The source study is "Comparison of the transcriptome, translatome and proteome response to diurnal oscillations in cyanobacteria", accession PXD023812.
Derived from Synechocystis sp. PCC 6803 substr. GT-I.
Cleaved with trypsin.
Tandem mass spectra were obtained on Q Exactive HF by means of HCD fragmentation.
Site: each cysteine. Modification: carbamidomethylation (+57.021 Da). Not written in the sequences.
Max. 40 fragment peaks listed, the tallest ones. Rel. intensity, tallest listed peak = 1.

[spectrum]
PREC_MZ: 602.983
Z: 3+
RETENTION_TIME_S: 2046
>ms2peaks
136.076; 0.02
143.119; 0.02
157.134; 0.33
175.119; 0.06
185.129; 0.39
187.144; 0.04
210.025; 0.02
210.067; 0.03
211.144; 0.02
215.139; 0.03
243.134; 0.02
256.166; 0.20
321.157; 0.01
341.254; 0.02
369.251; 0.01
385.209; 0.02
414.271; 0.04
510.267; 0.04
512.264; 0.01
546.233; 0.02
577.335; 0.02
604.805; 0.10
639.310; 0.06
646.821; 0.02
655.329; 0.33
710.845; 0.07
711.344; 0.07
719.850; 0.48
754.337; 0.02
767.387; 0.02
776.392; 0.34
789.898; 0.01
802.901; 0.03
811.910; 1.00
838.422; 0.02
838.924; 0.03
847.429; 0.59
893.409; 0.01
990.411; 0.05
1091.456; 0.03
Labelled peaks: 136.076 Y immonium, 157.134 a2, 175.119 y1, 185.129 b2, 215.139 int(LE-CO), 243.134 int(LE), 256.166 b3, 321.157 y2-NH3, 341.254 a4, 369.251 b4, 385.209 int(AALE), 510.267 y4, 512.264 y8^2, 604.805 y10^2, 639.310 y5, 646.821 y11-NH3^2, 655.329 y11^2, 710.845 y12-H2O^2, 711.344 y12-NH3^2, 719.850 y12^2, 754.337 y6, 767.387 b8-NH3, 776.392 y13^2, 802.901 y14-H2O^2, 811.910 y14^2, 838.422 y15-H2O^2, 838.924 y15-NH3^2, 847.429 y15^2, 893.409 y7-NH3
Potential peptides: {"IAALETGQLRDEATYR": "near certain"}
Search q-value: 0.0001
Protein match: Slr1160 protein (slr1160, P74233)
Residues: 122-137